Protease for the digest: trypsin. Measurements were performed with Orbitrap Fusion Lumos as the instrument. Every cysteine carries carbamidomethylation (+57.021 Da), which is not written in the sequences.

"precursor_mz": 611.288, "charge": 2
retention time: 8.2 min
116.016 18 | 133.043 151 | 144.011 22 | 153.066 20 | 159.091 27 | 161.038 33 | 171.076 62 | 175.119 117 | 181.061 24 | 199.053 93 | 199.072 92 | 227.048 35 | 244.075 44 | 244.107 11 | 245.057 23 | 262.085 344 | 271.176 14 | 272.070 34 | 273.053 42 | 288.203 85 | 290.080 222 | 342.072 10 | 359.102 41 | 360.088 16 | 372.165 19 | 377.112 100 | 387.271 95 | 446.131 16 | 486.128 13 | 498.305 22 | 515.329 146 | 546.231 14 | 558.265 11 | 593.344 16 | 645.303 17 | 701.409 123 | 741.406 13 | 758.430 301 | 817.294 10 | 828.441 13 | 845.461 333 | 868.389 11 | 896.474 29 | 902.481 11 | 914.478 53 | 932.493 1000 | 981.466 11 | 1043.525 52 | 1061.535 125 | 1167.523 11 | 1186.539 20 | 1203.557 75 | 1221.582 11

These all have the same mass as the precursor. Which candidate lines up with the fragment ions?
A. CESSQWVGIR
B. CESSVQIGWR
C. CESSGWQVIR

C: CESSGWQVIR. Matches among the b and y ions: 8 for A, 7 for B and 11 for C.

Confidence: 0.99
Ions assigned: 133.043 is a1, 159.091 is imm W, 175.119 is y1, 244.107 is internal GW, 262.085 is a2, 271.176 is y2-NH3, 272.070 is b2-H2O, 288.203 is y2, 290.080 is b2, 359.102 is b3-H2O, 372.165 is internal GWQ, 377.112 is b3, 387.271 is y3, 446.131 is b4-H2O, 498.305 is y4-NH3, 515.329 is y4, 701.409 is y5, 741.406 is y6-NH3, 758.430 is y6, 817.294 is b7-H2O, 828.441 is y7-NH3, 845.461 is y7, 914.478 is y8-H2O, 932.493 is y8, 1043.525 is y9-H2O, 1061.535 is y9